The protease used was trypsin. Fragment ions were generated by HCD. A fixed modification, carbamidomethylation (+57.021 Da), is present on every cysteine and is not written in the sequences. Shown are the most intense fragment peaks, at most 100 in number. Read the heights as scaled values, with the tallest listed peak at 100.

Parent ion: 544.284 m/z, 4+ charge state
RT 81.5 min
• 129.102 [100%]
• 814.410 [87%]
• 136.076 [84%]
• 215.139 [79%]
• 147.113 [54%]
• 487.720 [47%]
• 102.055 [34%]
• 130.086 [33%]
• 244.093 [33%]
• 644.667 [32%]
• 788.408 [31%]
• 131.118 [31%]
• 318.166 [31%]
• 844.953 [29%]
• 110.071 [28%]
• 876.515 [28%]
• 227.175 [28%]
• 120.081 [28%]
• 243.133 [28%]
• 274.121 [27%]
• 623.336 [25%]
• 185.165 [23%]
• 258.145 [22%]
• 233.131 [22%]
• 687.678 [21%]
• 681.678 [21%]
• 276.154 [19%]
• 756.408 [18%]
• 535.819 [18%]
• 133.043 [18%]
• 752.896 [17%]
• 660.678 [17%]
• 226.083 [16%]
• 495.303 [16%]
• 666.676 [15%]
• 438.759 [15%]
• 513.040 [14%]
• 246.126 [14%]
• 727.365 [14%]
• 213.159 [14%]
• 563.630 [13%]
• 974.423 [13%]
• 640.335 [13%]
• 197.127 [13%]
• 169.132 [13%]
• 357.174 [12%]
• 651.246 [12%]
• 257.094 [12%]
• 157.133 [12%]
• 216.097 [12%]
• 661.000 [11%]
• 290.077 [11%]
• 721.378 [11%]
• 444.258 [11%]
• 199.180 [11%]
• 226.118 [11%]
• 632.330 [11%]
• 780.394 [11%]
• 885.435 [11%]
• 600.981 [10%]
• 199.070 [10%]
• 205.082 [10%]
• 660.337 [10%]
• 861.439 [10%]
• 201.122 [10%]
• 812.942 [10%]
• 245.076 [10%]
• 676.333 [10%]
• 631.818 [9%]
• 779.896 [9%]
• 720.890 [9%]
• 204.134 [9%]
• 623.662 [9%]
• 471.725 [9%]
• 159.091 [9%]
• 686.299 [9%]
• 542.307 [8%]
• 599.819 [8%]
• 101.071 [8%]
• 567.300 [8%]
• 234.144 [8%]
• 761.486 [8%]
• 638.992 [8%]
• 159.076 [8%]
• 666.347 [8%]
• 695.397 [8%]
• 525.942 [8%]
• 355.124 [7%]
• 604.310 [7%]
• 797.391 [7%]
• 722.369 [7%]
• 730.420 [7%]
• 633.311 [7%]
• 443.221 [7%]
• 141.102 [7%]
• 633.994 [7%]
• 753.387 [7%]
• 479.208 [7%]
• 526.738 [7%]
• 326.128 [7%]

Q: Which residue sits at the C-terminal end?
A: Lysine, symbol K.

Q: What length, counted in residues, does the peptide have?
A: Residues: 18.

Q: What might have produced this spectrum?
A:
1. LENELANKEAILRQM[Oxidation]EEK (0.99)

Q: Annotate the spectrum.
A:
147.113	y1 +K
276.154	y2 +E
567.300	y9++
631.818	y10++ +E
752.896	y12++ +NK
788.408	y13++ +A
525.942	y13+++
844.953	y14++ +L
563.630	y14+++
644.667	y16+++ +NE
687.678	y17+++ +E
243.133	b2 +LE
357.174	b3 +N
129.102	y1-H2O
130.086	y1-NH3
258.145	y2-H2O
599.819	y10-CH4SO++
720.890	y12-CH4SO++
756.408	y13-CH4SO++
779.896	y13-NH3++
604.310	b11-H2O++
215.139	a2
443.221	int ANKE
101.071	immonium Q
102.055	immonium E
780.394	y13-NH3++ M+1

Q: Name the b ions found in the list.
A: b2 and b3.